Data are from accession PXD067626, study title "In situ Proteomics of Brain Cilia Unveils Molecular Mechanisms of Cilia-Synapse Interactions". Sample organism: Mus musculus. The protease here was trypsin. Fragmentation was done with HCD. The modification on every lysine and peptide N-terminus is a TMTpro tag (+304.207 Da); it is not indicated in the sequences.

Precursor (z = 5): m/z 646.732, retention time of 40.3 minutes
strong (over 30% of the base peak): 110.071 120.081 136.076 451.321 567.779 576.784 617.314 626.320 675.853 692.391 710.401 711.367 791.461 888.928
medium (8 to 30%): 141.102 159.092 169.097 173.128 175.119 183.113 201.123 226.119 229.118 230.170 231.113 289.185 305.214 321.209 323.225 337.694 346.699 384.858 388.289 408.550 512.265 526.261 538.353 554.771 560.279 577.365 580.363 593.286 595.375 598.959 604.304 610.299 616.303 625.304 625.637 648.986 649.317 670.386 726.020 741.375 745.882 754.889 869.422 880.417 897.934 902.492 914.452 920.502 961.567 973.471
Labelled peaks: 451.321 = y1 +K, 538.353 = y2 +S, 595.375 = y3 +G, 710.401 = y4 +D, 670.386 = b3 +LHD, 914.452 = b5 +ED, 526.261 = b6²⁺ +H, 576.784 = b7²⁺ +T, 384.858 = b7³⁺, 626.320 = b8²⁺ +V, 675.853 = b9²⁺ +V, 711.367 = b10²⁺ +A, 754.889 = b11²⁺ +S, 888.928 = b14²⁺ +NN[-17.0265]G, 625.304 = b15³⁺ +P, 648.986 = b16³⁺ +A, 577.365 = y3-H2O, 289.185 = y3-H2O²⁺, 692.391 = y4-H2O, 346.699 = y4-H2O²⁺, 791.461 = y5-H2O, 920.502 = y6-H2O, 567.779 = b7-H2O²⁺, 617.314 = b8-H2O²⁺, 745.882 = b11-H2O²⁺, 880.417 = b14-NH3²⁺, 141.102 = int. PA-CO, 169.097 = int. PA, 173.128 = int. TV-CO, 183.113 = int. TV-H2O, 201.123 = int. TV, 226.119 = int. GPA, 229.118 = int. VE, 110.071 = imm(H), 120.081 = imm(F), 305.214 = intact tag, 649.317 = b16³⁺ isotope
Match: LHDEDHTVVASNN[-17.0265]GPAFTVEVDGSK
Reliability: 0.35
Competing matches: LHDEDHTVVASN[-17.0265]NGPAFTVEVDGSK, probability 0.35
Precursor neutral mass: 3228.624 Da